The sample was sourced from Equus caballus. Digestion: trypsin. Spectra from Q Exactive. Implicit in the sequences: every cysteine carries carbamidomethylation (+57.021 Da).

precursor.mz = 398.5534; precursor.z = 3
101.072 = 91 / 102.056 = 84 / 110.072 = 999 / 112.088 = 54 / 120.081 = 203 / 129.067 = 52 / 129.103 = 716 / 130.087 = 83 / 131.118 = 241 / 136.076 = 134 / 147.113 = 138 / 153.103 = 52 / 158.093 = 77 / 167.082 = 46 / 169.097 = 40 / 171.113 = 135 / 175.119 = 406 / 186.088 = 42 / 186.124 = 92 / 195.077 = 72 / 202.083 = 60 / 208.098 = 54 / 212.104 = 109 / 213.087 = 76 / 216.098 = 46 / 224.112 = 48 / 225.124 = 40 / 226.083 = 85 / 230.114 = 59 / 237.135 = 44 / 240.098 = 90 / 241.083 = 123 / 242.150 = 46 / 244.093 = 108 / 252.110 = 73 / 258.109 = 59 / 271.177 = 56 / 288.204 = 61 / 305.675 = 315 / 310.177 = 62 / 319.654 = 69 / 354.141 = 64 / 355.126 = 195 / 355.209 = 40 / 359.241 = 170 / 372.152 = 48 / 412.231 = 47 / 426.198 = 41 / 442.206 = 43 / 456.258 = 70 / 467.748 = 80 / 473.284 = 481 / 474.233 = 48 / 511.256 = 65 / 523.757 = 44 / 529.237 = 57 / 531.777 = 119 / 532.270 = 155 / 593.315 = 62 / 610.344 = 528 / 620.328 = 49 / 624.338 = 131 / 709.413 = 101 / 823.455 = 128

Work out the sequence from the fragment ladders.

The precursor, m/z 398.5534 with charge state 3+, has neutral mass 1192.638 Da.

y series, C-terminal end first, starting from the mass of water plus a proton (19.018):
y1 175.119: +156.101 = R
y2 288.204: +113.085 = L/I
y3 359.241: +71.037 = A
y4 473.284: +114.043 = N
y5 610.344: +137.060 = H
y6 709.413: +99.069 = V
y7 823.455: +114.042 = N
From the last y ion to the intact peptide (MH+): 370.19 = residues not identified by this step

Result: {370.19}NVHNALR, incomplete where a mass is shown. L stands for leucine or isoleucine, which have the same mass.

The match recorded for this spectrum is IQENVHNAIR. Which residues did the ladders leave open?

IQE accounts for the 370.19 gap (calc. 370.185).
Whole peptide: calculated 1192.631 Da, measured 1192.638.

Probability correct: 0.99
Peak annotations: immonium H = 110.072 | y5 = 610.344 | y4 = 473.284 | y1 = 175.119 | y5 2+ = 305.675 | y3 = 359.241 | y9-NH3 2+ = 532.270 | y7 = 823.455 | y9-H2O 2+ = 531.777 | int EN = 244.093 | y6 = 709.413 | immonium Q = 101.072 | int QE-H2O = 240.098 | int EN-H2O = 226.083 | immonium E = 102.056 | y8-H2O 2+ = 467.748 | y1-NH3 = 158.093 | int HN = 252.110 | y4-NH3 = 456.258 | int QEN-H2O = 354.141 | y5-NH3 = 593.315 | y2 = 288.204 | int QE = 258.109 | int QE-CO = 230.114 | y2-NH3 = 271.177 | immonium R-NH3 = 112.088 | int QEN = 372.152 | y7 2+ = 412.231 | int EN-CO = 216.098 | b2 = 242.150 | int VH = 237.135 | int NA = 186.088 | y6 2+ = 355.209 | b2-NH3 = 225.124